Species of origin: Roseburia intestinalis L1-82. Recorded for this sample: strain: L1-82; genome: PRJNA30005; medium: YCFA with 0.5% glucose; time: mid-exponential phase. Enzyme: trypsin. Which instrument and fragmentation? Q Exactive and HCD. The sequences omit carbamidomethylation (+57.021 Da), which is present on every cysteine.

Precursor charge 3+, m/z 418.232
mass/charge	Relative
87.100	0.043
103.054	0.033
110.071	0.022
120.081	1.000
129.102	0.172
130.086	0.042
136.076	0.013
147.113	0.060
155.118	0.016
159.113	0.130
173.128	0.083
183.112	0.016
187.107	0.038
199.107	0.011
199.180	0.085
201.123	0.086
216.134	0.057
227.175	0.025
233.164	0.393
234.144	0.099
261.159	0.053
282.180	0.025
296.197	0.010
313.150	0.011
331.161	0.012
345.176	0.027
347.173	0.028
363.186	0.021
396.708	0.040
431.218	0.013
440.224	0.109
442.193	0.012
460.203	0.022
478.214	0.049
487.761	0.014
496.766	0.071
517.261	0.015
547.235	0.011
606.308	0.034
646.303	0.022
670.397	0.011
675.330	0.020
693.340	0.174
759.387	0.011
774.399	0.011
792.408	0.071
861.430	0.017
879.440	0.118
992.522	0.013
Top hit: FILSVSKDESK - 99%
Explained intensity: 93%
Precursor neutral mass: 1251.674 Da
Peak annotations:
120.081,imm. F
233.164,a2
693.340,y6
129.102,y1-H2O
159.113,internal SV-CO
879.440,y8
440.224,y8 2+
234.144,y2
201.123,internal LS
199.180,internal IL-CO
173.128,internal LS-CO
792.408,y7
496.766,y9 2+
147.113,y1
216.134,y2-H2O
261.159,b2
478.214,y4
130.086,y1-NH3
396.708,y7 2+
187.107,internal SV
606.308,y5
347.173,y6 2+
345.176,y3-H2O
227.175,internal IL
460.203,y4-H2O
363.186,y3
675.330,y6-H2O
861.430,y8-H2O
183.112,internal LS-H2O
487.761,y9-H2O 2+
431.218,y8-H2O 2+
992.522,y9
331.161,internal SKD
774.399,y7-H2O
313.150,internal SKD-H2O